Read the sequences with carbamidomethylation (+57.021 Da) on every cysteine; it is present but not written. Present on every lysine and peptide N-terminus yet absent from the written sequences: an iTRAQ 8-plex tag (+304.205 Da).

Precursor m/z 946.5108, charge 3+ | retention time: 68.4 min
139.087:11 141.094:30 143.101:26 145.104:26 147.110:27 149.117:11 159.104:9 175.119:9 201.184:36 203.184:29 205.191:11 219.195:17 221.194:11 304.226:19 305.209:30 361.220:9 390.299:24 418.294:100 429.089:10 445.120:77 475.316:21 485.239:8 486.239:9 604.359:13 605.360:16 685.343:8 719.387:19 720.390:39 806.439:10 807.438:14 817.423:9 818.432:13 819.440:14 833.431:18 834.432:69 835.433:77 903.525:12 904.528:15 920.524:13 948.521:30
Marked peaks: none made
Potential peptides: unassigned
Neutral mass: 2836.511 Da

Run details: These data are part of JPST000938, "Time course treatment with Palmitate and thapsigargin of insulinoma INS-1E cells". Species: Rattus rattus. Sample details: material: INS-1E insulinoma cells; strain: INS-1E. Peptides were produced with trypsin as the protease. Mass spectrometer LTQ Orbitrap Velos, fragmentation HCD.